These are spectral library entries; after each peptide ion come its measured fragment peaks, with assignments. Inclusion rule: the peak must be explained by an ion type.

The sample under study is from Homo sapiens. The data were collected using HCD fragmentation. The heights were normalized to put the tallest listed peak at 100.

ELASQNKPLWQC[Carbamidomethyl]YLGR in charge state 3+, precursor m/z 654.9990
1192.589; 100.00 (y9)
215.138; 86.28 (a2)
159.091; 42.14 (imm(W))
668.317; 40.97 (y5)
796.374; 30.64 (y6)
175.119; 22.75 (y1)
136.075; 21.33 (imm(Y))
982.454; 21.18 (y7)
243.144; 19.91 (int NK)
243.133; 17.18 (b2)
508.285; 14.45 (y4)
345.223; 13.59 (y3)
216.097; 13.49 (int SQ)
232.140; 13.39 (y2)
779.346; 10.22 (y6-NH3)
1095.539; 10.13 (y8)
225.123; 8.16 (b2-H2O)
1175.558; 7.65 (y9-NH3)
296.159; 6.46 (b3-H2O)
330.141; 6.36 (int SQN)
596.795; 6.09 (y9^2)
158.092; 6.04 (y1-NH3)
Chance of being right: 99%

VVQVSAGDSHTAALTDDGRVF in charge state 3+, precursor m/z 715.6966
860.399; 100.00 (y17^2)
327.203; 98.71 (b3)
809.377; 98.71 (y7)
1064.538; 91.75 (y10)
478.278; 85.65 (y4)
1165.585; 81.98 (y11)
909.935; 77.18 (y18^2)
965.453; 76.54 (y19-NH3^2)
993.498; 72.82 (y9)
593.304; 65.26 (y5)
922.461; 63.11 (y8)
199.144; 55.83 (b2)
851.394; 47.01 (y17-H2O^2)
708.332; 42.29 (y6)
964.960; 29.77 (y19-H2O^2)
781.366; 29.10 (y15^2)
816.886; 28.07 (y16^2)
900.931; 25.93 (y18-H2O^2)
973.969; 23.71 (y19^2)
244.129; 20.69 (int TAA)
Chance of being right: 90%

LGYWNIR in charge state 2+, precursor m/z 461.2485
808.405; 100.00 (y6)
588.323; 66.85 (y4)
136.075; 52.00 (imm(Y))
751.386; 35.99 (y5)
402.245; 28.30 (y3)
175.118; 9.40 (y1)
159.091; 8.48 (imm(W))
171.112; 7.81 (b2)
143.117; 5.45 (a2)
322.154; 5.36 (int YW-CO)
376.198; 4.84 (y5^2)
350.150; 4.83 (int YW)
385.219; 3.93 (y3-NH3)
288.204; 3.59 (y2)
571.298; 3.41 (y4-NH3)
200.138; 1.79 (int NI-CO)
228.134; 1.37 (int NI)
334.175; 1.18 (b3)
414.215; 1.06 (int WNI)
301.127; 1.02 (int WN)
Chance of being right: 99%